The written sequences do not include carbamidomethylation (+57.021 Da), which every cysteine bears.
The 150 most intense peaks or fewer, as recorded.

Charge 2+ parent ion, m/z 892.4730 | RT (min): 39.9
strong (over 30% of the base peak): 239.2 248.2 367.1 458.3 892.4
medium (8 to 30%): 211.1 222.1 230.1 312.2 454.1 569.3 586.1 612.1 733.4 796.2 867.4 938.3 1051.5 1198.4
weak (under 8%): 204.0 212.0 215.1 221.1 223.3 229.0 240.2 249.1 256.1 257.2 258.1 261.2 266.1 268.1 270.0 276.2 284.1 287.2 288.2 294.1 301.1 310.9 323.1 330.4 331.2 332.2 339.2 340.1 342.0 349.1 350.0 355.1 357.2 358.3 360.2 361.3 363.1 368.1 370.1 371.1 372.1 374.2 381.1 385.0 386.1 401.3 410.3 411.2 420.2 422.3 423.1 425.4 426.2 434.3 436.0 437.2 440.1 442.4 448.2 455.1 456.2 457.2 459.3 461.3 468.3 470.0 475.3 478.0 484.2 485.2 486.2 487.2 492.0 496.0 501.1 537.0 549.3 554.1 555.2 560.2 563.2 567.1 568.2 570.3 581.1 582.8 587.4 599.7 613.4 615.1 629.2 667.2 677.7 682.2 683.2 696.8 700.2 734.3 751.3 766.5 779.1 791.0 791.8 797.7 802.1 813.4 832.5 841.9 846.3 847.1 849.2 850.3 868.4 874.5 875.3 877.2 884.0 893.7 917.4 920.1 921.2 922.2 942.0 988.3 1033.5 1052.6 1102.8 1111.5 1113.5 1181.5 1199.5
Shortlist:
* THQSLDNAALFQPITK [99%]
Modified residues: none | Elemental formula: C79H126N22O25 | Precursor mass error: +2.8 ppm | Matched intensity: 44% | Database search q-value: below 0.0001 | Protein match: Acetolactate synthase (alsS, Q04789) | Protein's organism: Bacillus subtilis
Annotated peaks: y2 at 248.2, y3 at 361.3, y4 at 458.3, y5 at 586.1, y6 at 733.4, b2 at 239.2, b3 at 367.1, b4 at 454.1, b6 at 682.2, b7 at 796.2, b8 at 867.4, b9 at 938.3, b10 at 1051.5, b11 at 1198.4, y2-H2O at 230.1, y5-NH3 at 569.3, b2-NH3 at 222.1, b3-H2O at 349.1, b5-H2O at 549.3, a2 at 211.1, a3 at 339.2, b3 isotope at 368.1, b4 isotope at 455.1, y5-NH3 isotope at 570.3, y6 isotope at 734.3, b8 isotope at 868.4, b10 isotope at 1052.6

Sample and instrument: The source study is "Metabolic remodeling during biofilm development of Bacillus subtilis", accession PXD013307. Source species: Bacillus subtilis subsp. subtilis NCIB 3610 = ATCC 6051 = DSM 10. Sample details: strain: NCIB 3610; material: pellicle biofilm cells; time: 32 h. The protease used was trypsin. Peptides were fragmented with HCD. Fragment tolerance: 0.5 m/z.